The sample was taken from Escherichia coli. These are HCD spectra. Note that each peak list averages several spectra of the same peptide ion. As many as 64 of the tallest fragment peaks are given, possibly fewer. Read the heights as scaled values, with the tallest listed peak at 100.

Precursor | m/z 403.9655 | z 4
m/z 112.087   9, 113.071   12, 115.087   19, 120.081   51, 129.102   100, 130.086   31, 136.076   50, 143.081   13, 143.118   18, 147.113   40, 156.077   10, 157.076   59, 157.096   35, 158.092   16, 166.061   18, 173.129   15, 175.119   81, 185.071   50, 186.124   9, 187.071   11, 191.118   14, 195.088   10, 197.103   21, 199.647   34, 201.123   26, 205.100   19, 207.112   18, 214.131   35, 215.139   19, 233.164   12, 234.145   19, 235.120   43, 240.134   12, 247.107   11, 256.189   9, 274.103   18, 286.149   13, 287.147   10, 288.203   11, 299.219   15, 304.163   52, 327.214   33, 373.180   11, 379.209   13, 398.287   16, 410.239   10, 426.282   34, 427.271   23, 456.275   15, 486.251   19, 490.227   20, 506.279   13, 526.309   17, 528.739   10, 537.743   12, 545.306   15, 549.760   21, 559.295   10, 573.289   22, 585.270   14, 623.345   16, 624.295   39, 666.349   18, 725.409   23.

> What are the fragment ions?
112.087 [R-NH3 immonium]; 158.092 [y1-NH3]; 175.119 [y1]; 197.103 [b2-NH3]; 214.131 [b2]; 286.149 [y2-H2O]; 299.219 [a3]; 304.163 [y2]; 327.214 [b3]; 373.180 [internal TRD]; 398.287 [a4]; 426.282 [b4]; 456.275 [b8(2+)]; 490.227 [y4]; 528.739 [y9-H2O(2+)]; 537.743 [y9(2+)]

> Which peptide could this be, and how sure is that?
1. GRIVLTRDPDGEER (secure, 99%)

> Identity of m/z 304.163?
The signal at m/z 304.163 is annotated y2: the last 2 residues (ER), charge 1+.

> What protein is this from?
NADH-quinone oxidoreductase subunit I (nuoI, P0AFD6), residues 46 to 59.

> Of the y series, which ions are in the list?
y1, y2, y4 and y9.